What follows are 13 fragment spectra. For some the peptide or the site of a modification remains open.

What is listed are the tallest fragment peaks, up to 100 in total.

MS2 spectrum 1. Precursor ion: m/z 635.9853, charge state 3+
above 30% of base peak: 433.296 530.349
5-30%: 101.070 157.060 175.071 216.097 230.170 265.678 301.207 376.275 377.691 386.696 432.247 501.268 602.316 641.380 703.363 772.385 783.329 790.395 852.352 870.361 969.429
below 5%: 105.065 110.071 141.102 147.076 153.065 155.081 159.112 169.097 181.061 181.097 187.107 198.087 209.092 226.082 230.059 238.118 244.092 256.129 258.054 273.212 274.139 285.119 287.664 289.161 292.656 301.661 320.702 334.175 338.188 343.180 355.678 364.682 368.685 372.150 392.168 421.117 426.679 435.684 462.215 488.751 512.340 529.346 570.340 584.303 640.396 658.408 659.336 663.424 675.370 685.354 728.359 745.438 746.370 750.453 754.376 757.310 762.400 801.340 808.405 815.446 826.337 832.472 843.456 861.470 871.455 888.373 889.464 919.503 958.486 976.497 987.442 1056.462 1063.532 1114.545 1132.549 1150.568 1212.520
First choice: [TMT6plex]-AMS[Phospho]TTSVSSSQPGK[TMT6plex] (fairly confident, 95%)
Formula: C70[13C]8H135N18[15N]2O30PS
From protein: Drebrin-like protein (Dbnl, Q9JHL4)
Taxon: Rattus norvegicus
Measured neutral mass: 1904.934 Da
Marked peaks:
- y1, 376.28
- y2, 433.30
- y3, 530.35
- y3++, 265.68
- y4, 658.41
- y5, 745.44
- y6, 832.47
- y7, 919.50
- b1, 301.21
- b2, 432.25
- b5, 801.34
- b6, 888.37
- b7, 987.44
- y3-H2O, 512.34
- y4-H2O, 640.40
- y4-NH3, 641.38
- y6-NH3, 815.45
- y13-H3PO4++, 754.38
- b3-H3PO4, 501.27
- b4-H3PO4, 602.32
- b5-H3PO4, 703.36
- b5-H2O, 783.33
- b6-H3PO4, 790.40
- b6-H2O, 870.36
- b7-H3PO4, 889.46
- b7-H2O, 969.43
- b8-H3PO4, 976.50
- b8-H2O, 1056.46
- b9-H3PO4, 1063.53
- b10-H3PO4, 1150.57
- a1, 273.21
- internal SS-CO, 147.08
- internal PG, 155.08
- internal SS-H2O, 157.06
- internal SV-CO, 159.11
- internal SV-H2O, 169.10
- internal SS, 175.07
- internal SV, 187.11
- internal SQ-H2O, 198.09
- internal SQ, 216.10
- internal SVS-H2O, 256.13
- internal SVS, 274.14
- imm. Q, 101.07
- tag ion, 230.17

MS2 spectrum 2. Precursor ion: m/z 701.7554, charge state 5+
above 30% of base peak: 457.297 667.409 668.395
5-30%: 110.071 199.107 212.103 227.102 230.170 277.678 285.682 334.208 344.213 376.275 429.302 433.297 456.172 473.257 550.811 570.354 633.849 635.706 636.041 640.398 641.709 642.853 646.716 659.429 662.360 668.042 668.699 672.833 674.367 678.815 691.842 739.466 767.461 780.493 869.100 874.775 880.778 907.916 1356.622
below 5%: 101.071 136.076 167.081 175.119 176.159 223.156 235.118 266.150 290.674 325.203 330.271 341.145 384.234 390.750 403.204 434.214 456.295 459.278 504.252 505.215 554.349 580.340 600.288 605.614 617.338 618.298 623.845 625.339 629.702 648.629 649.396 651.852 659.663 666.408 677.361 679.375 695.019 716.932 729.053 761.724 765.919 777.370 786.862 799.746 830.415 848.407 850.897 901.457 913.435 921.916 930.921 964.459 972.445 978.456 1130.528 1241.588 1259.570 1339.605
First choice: [TMT6plex]-NIPNVPENDANK[TMT6plex]NEDPSS[Phospho]NHLPHGK[TMT6plex] (fairly confident, 85%); or [TMT6plex]-NIPNVPENDANK[TMT6plex]NEDPS[Phospho]SNHLPHGK[TMT6plex] (doubtful, 10%)
The doubt is over which residue is modified.
Formula: C138[13C]12H238N40[15N]3O51P
Measured neutral mass: 3503.741 Da
Marked peaks for the leading candidate:
- y1, 376.28
- y2, 433.30
- y3, 570.35
- y3++, 285.68
- y4, 667.41
- y4++, 334.21
- y5, 780.49
- y5++, 390.75
- y6++, 459.28
- y10++, 691.84
- y20+++, 913.44
- b1, 344.21
- b2, 457.30
- b3, 554.35
- b4, 668.40
- b5, 767.46
- y4-H2O, 649.40
- y8-H3PO4++, 550.81
- y10-H3PO4++, 642.85
- a2, 429.30
- a4, 640.40
- a5, 739.47
- internal PE-CO, 199.11
- internal PN, 212.10
- internal PE, 227.10
- internal PH, 235.12
- internal PEN, 341.15
- internal PEND, 456.17
- imm. H, 110.07
- tag ion, 230.17

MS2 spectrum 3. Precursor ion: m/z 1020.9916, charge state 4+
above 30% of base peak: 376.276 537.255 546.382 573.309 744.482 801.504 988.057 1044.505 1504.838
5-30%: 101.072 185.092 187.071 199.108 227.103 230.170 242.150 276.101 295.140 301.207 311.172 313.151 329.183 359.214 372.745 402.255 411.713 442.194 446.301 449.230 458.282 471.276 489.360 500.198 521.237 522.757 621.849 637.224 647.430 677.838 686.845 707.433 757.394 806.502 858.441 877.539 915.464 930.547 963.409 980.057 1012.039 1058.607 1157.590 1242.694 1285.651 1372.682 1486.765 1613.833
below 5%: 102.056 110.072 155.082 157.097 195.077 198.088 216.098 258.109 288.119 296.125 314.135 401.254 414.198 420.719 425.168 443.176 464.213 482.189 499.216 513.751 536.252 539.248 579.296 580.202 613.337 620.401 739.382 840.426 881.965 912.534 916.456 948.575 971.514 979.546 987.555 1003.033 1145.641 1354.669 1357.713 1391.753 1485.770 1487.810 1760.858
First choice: [TMT6plex]-EVDPSTGELQSLQM[Oxidation]PES[Phospho]EGPSSLDPSQEGPTGLK[TMT6plex] (tentative, 40%); or [TMT6plex]-EVDPSTGELQSLQM[Oxidation]PESEGPS[Phospho]SLDPSQEGPTGLK[TMT6plex] (doubtful, 35%); or [TMT6plex]-EVDPSTGELQSLQM[Oxidation]PESEGPSS[Phospho]LDPSQEGPTGLK[TMT6plex] (doubtful, 25%)
The doubt is over which residue is modified.
From protein: Sequestosome-1 (Sqstm1, O08623)
Taxon: Rattus norvegicus
Measured neutral mass: 4079.937 Da
Marked peaks for the leading candidate:
- y1, 376.28
- y2, 489.36
- y3, 546.38
- y4, 647.43
- y5, 744.48
- y5++, 372.75
- y6, 801.50
- y6++, 401.25
- y7, 930.55
- y8, 1058.61
- y9, 1145.64
- y10, 1242.69
- y10++, 621.85
- y11, 1357.71
- b1, 359.21
- b2, 458.28
- b3, 573.31
- b5, 757.39
- b6, 858.44
- b7, 915.46
- b8, 1044.51
- b9, 1157.59
- b10, 1285.65
- b11, 1372.68
- b12, 1485.77
- b13, 1613.83
- b14, 1760.86
- y7-H2O, 912.53
- y10-NH3++, 613.34
- b5-H2O, 739.38
- b6-H2O, 840.43
- b11-H2O, 1354.67
- internal GP, 155.08
- internal PS-CO, 157.10
- internal PS, 185.09
- internal GE, 187.07
- internal QS-H2O, 198.09
- internal PT, 199.11
- internal QS, 216.10
- internal PE, 227.10
- internal LQ, 242.15
- internal QE, 258.11
- internal QM[Oxidation], 276.10
- internal TGE, 288.12
- internal PSQ-H2O, 295.14
- internal LQS-H2O, 311.17
- internal PSQ, 313.15
- internal LQS, 329.18
- internal PSQE, 442.19
- internal PSQEG, 499.22
- imm. Q, 101.07
- imm. E, 102.06
- tag ion, 230.17
- b12 13C, 1486.77

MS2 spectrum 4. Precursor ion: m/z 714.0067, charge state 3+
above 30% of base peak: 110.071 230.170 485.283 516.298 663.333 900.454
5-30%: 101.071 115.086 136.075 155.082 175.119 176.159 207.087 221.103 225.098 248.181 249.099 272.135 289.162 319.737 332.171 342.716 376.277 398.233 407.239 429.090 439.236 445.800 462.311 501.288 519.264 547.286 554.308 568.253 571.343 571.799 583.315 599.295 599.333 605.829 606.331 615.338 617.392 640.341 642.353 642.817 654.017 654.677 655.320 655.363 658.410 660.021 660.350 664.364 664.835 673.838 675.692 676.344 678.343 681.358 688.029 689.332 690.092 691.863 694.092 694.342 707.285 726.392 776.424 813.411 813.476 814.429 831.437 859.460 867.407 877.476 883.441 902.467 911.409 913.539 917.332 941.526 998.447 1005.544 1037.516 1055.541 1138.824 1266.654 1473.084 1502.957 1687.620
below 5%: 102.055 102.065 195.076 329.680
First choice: [TMT6plex]-TGAGM[Oxidation]ITQHSSTAS[Phospho]PVNR (confident, 98%)
Formula: C81[13C]4H144N26[15N]O33PS
Measured neutral mass: 2138.998 Da
Marked peaks:
- y1, 175.12
- y2, 289.16
- y4, 485.28
- y8, 911.41
- y9, 998.45
- y10++, 568.25
- b4, 516.30
- b5, 663.33
- b6, 776.42
- b7, 877.48
- b8, 1005.54
- b9++, 571.80
- y2-NH3, 272.14
- y5-H3PO4, 554.31
- y7-H3PO4, 726.39
- y8-H3PO4, 813.41
- y9-H3PO4, 900.45
- y10-H3PO4, 1037.52
- y10-H3PO4++, 519.26
- b7-CH4SO, 813.48
- b7-H2O, 859.46
- p-H3PO4+++, 681.36
- internal HS-H2O, 207.09
- internal HS, 225.10
- imm. Q, 101.07
- imm. H, 110.07
- tag ion, 230.17

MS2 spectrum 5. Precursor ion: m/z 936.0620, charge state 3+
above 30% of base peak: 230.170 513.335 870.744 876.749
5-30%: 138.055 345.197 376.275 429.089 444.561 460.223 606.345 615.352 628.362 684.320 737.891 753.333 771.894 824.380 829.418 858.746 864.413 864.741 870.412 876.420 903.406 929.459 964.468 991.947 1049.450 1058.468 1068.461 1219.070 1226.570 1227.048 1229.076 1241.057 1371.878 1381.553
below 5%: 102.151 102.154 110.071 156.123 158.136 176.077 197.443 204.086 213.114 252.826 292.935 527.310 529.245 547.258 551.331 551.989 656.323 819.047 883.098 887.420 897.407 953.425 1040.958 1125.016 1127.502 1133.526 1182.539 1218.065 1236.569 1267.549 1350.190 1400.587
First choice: [TMT6plex]-DDSHS[Phospho]AEDS[Phospho]EDEK[TMT6plex]DDHK[TMT6plex] (confident, 98%)
Formula: C99[13C]12H173N26[15N]3O51P2
Measured neutral mass: 2805.164 Da
Marked peaks:
- y1, 376.28
- y2, 513.34
- y3, 628.36
- y6++, 615.35
- b1, 345.20
- b2, 460.22
- b3, 547.26
- b4, 684.32
- y6-H2O++, 606.35
- y9-H3PO4++, 771.89
- y10-H3PO4++, 829.42
- y12-H3PO4++, 929.46
- b3-H2O, 529.25
- b5-H3PO4, 753.33
- b6-H3PO4, 824.38
- b7-H3PO4, 953.43
- a4, 656.32
- p-H3PO4+++, 903.41
- imm. H, 110.07
- tag ion, 230.17

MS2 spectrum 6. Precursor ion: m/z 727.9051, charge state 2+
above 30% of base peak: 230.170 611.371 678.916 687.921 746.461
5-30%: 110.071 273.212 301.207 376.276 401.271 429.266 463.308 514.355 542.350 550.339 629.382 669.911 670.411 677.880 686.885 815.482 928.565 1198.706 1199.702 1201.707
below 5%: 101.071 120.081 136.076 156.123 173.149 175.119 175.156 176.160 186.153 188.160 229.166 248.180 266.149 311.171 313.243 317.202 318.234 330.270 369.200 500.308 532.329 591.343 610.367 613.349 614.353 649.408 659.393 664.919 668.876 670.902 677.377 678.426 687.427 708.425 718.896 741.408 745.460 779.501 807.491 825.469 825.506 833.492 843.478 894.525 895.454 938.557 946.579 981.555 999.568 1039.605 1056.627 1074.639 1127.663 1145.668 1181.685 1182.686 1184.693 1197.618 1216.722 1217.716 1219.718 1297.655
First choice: [TMT6plex]-AQLS[Phospho]PVSSK[TMT6plex] (confident, 99%)
Formula: C55[13C]8H110N13[15N]2O21P
Measured neutral mass: 1453.796 Da
Marked peaks:
- y1, 376.28
- y2, 463.31
- y3, 550.34
- y4, 649.41
- y5, 746.46
- b1, 301.21
- b2, 429.27
- b3, 542.35
- y3-H2O, 532.33
- y6-H3PO4, 815.48
- y6-H2O, 895.45
- y7-H3PO4, 928.57
- y8-H3PO4, 1056.63
- b4-H3PO4, 611.37
- b5-H3PO4, 708.43
- b6-H3PO4, 807.49
- b7-H3PO4, 894.53
- b8-H3PO4, 981.56
- a1, 273.21
- a2, 401.27
- a3, 514.36
- p-H3PO4++, 678.92
- p-H2O++, 718.90
- imm. Q, 101.07
- tag ion, 230.17

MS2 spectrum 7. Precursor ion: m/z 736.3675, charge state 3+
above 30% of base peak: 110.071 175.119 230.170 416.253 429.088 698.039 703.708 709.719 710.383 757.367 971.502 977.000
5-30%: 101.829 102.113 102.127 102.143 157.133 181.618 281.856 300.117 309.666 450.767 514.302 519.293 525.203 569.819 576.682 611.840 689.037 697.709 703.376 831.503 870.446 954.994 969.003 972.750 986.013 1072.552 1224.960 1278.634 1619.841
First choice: [TMT6plex]-K[TMT6plex]EDS[Phospho]HTTLHETTNR (confident, 99%)
Formula: C83[13C]8H150N25[15N]2O34P
From protein: Phospholipid phosphatase 1 (Plpp1, O08564)
Taxon: Rattus norvegicus
Measured neutral mass: 2206.081 Da
Marked peaks:
- y1, 175.12
- y6, 757.37
- y7, 870.45
- y8, 971.50
- y9, 1072.55
- b3, 831.50
- b3++, 416.25
- y11-H3PO4, 1278.63
- b4-H3PO4++, 450.77
- b5-H3PO4++, 519.29
- b6-H3PO4++, 569.82
- p-H3PO4+++, 703.71
- imm. H, 110.07
- tag ion, 230.17

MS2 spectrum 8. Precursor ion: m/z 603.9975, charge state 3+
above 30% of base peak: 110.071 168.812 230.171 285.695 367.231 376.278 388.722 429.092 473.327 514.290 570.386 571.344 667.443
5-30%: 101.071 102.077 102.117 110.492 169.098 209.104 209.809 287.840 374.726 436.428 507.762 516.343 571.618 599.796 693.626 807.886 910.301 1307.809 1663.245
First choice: [TMT6plex]-HRPSS[Phospho]PATPPPK[TMT6plex] (fairly confident, 85%); or [TMT6plex]-HRPS[Phospho]SPATPPPK[TMT6plex] (doubtful, 10%)
The doubt is over which residue is modified.
Formula: C72[13C]8H131N20[15N]2O23P
Measured neutral mass: 1808.971 Da
Marked peaks for the leading candidate:
- y1, 376.28
- y2, 473.33
- y3, 570.39
- y3++, 285.70
- y4, 667.44
- b1, 367.23
- b5-H3PO4++, 388.72
- p-H3PO4+++, 571.34
- internal PA, 169.10
- imm. H, 110.07
- tag ion, 230.17

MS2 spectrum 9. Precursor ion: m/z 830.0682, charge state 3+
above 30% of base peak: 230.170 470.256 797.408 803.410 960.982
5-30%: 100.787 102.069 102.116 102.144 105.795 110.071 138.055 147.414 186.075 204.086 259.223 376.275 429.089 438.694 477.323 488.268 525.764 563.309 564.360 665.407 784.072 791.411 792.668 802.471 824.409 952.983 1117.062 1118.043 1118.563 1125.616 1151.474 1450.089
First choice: [TMT6plex]-GGGS[Phospho]PPRDDSQPPEHTSTK[TMT6plex] (fairly confident, 90%)
Formula: C95[13C]8H165N28[15N]2O39P
From protein: B-related factor 1 (Brf1, A6KBX3)
Taxon: Rattus norvegicus
Measured neutral mass: 2487.183 Da
Marked peaks:
- y1, 376.28
- y2, 477.32
- y3, 564.36
- y4, 665.41
- y5, 802.47
- y8, 1125.62
- y8++, 563.31
- y15++, 960.98
- b4-H3PO4, 470.26
- b9-H3PO4++, 525.76
- p-H3PO4+++, 797.41
- imm. H, 110.07
- tag ion, 230.17

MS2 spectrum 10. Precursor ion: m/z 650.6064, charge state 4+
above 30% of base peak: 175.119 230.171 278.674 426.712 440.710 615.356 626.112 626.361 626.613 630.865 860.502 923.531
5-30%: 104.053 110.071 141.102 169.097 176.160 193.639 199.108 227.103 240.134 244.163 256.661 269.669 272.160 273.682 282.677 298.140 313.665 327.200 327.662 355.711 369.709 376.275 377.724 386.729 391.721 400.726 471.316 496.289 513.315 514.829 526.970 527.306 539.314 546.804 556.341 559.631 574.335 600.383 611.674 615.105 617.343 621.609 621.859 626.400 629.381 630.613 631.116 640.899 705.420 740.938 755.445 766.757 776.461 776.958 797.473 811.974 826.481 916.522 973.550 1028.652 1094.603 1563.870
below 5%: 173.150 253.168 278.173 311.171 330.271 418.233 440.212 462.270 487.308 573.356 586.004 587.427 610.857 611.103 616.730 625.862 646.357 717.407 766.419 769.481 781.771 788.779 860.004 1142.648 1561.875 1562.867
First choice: [TMT6plex]-RTS[Phospho]PEPAAAEK[TMT6plex]PAELPAAVR (confident, 98%)
Formula: C105[13C]8H190N29[15N]2O36P
From protein: DNA repair protein complementing XP-A cells homolog (Xpa, A6IJB3)
Taxon: Rattus norvegicus
Measured neutral mass: 2598.396 Da
Marked peaks:
- y1, 175.12
- y5, 513.32
- y6, 626.40
- y7, 755.45
- y8, 826.48
- y9, 923.53
- y9++, 462.27
- y10++, 640.90
- y11++, 705.42
- y12++, 740.94
- y13++, 776.46
- y14++, 811.97
- y15++, 860.50
- y17++, 973.55
- b1++, 193.64
- b2++, 244.16
- b3++, 327.66
- b5++, 440.71
- b11+++, 559.63
- y5-NH3, 496.29
- y7-NH3++, 369.71
- b3-H3PO4, 556.34
- b3-H3PO4++, 278.67
- b4-H3PO4++, 327.20
- b5-H3PO4++, 391.72
- b9-H3PO4++, 546.80
- p-H3PO4++++, 626.11
- internal PA-CO, 141.10
- internal PA, 169.10
- internal PE-CO, 199.11
- internal PE, 227.10
- internal PAA, 240.13
- internal EPA, 298.14
- internal PAAA, 311.17
- internal PAAAE, 440.21
- internal EK[TMT6plex], 487.31
- internal AAEK[TMT6plex], 629.38
- internal PAAAEK[TMT6plex], 797.47
- tag ion, 230.17
- p-H3PO4++++ 13C, 626.36
- p-H3PO4++++ 13C2, 626.61
- y13++ 13C, 776.96

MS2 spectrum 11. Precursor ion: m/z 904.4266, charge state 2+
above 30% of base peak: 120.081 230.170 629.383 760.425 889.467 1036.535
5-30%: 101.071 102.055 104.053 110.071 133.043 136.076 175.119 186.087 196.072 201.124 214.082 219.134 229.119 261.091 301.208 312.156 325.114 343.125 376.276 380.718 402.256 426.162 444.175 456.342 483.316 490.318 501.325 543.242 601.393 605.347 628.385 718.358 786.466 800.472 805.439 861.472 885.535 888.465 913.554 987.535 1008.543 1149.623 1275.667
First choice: [TMT6plex]-ATVQMEFLGS[Phospho]SETV (leaning, 75%); or [TMT6plex]-ATVQMEFLGSS[Phospho]ETV (doubtful, 20%)
The doubt is over which residue is modified.
Measured neutral mass: 1806.839 Da
Marked peaks for the leading candidate:
- y2, 219.13
- b1, 301.21
- b2, 402.26
- b3, 501.33
- b4, 629.38
- b5, 760.43
- b6, 889.47
- b7, 1036.54
- b8, 1149.62
- y2-H2O, 201.12
- b3-H2O, 483.32
- b10-H3PO4, 1275.67
- a6, 861.47
- a7, 1008.54
- internal ME, 261.09
- imm. Q, 101.07
- imm. E, 102.06
- imm. M, 104.05
- imm. F, 120.08
- tag ion, 230.17

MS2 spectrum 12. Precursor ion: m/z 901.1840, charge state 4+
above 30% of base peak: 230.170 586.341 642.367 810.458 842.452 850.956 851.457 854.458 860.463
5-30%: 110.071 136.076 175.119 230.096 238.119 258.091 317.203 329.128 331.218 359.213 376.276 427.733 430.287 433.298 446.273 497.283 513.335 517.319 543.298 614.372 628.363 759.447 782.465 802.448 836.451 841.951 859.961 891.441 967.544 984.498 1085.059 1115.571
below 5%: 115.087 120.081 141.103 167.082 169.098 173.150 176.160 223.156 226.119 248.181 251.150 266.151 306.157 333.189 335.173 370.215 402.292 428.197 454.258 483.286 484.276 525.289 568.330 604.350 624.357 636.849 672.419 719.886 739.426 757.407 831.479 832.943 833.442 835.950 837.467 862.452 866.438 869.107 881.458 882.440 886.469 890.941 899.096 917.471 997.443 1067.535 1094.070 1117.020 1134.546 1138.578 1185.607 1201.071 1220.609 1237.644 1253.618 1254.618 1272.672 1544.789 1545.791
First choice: [TMT6plex]-EPSVPAPC[Carbamidomethyl]AVSAAFERS[Phospho]PS[Phospho]PAHLPEDHK[TMT6plex] (leaning, 80%); or [TMT6plex]-EPSVPAPC[Carbamidomethyl]AVS[Phospho]AAFERSPS[Phospho]PAHLPEDHK[TMT6plex] (doubtful, 15%)
The doubt is over which residue is modified.
From protein: La ribonucleoprotein 4B (Larp4b, A0A8I6AUI4)
Taxon: Rattus norvegicus
Measured neutral mass: 3600.707 Da
Marked peaks for the leading candidate:
- y1, 376.28
- y2, 513.34
- y3, 628.36
- y4, 757.41
- y5, 854.46
- y5++, 427.73
- y6, 967.54
- y6++, 484.28
- y9++, 636.85
- b1, 359.21
- b3, 543.30
- b4, 642.37
- b5, 739.43
- b6, 810.46
- b8, 1067.54
- b9, 1138.58
- b10, 1237.64
- y5-H2O, 836.45
- y11-H3PO4++, 719.89
- b3-H2O, 525.29
- b4-H2O, 624.36
- b17-H3PO4++, 984.50
- a1, 331.22
- a4, 614.37
- a6, 782.47
- internal PAP, 266.15
- internal PAH, 306.16
- internal APC[Carbamidomethyl], 329.13
- internal PC[Carbamidomethyl]AV, 428.20
- imm. H, 110.07
- imm. F, 120.08
- tag ion, 230.17

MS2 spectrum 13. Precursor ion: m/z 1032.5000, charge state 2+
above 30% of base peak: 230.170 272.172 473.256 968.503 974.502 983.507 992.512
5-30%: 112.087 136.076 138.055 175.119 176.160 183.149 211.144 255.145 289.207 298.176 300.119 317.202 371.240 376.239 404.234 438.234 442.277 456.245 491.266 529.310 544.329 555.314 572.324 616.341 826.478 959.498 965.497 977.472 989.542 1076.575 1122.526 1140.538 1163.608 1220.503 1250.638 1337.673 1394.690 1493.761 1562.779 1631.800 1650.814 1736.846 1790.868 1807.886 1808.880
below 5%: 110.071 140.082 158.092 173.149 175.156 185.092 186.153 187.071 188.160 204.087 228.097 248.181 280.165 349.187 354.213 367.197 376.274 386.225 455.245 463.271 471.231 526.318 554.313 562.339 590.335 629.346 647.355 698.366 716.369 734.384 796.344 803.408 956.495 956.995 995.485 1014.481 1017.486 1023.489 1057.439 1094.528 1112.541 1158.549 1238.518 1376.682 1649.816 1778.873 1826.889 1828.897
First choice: [TMT6plex]-SSS[Phospho]VGSSSSYPISSAVPR (fairly confident, 90%); or [TMT6plex]-SSSVGS[Phospho]SSSYPISSAVPR (doubtful, 5%)
The doubt is over which residue is modified.
Formula: C81[13C]4H140N22[15N]O34P
From protein: Plectin (Plec, P30427)
Taxon: Rattus norvegicus
Measured neutral mass: 2062.985 Da
Marked peaks for the leading candidate:
- y1, 175.12
- y2, 272.17
- y3, 371.24
- y4, 442.28
- y5, 529.31
- y6, 616.34
- y8, 826.48
- y9, 989.54
- y10, 1076.58
- y11, 1163.61
- y12, 1250.64
- y13, 1337.67
- y14, 1394.69
- y15, 1493.76
- b1, 317.20
- b2, 404.23
- b10, 1238.52
- y1-NH3, 158.09
- y2-NH3, 255.15
- y3-NH3, 354.21
- y14-H2O, 1376.68
- y16-H3PO4, 1562.78
- y17-H3PO4, 1649.82
- b2-H2O, 386.23
- b3-H3PO4, 473.26
- b4-H3PO4, 572.32
- b5-H3PO4, 629.35
- b6-H2O, 796.34
- b7-H3PO4, 803.41
- b9-H3PO4, 977.47
- b9-H2O, 1057.44
- b10-H3PO4, 1140.54
- b10-H2O, 1220.50
- a1, 289.21
- a2, 376.24
- p-H3PO4++, 983.51
- p-H2O++, 1023.49
- internal PI-CO, 183.15
- internal PI, 211.14
- internal PIS-H2O, 280.17
- internal PIS, 298.18
- internal PISSA, 456.25
- internal PISSAV, 555.31
- imm. R-NH3, 112.09
- imm. Y, 136.08
- tag ion, 230.17
- y17-H3PO4 13C, 1650.81

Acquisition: The sample under study is from Rattus norvegicus. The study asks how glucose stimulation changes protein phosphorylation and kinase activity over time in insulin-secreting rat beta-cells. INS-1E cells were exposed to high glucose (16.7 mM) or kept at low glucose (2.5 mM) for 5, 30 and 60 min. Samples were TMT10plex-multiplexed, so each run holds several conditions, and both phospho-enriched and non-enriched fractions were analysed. Cleavage enzyme: trypsin. The peptides were measured on LTQ Orbitrap Elite.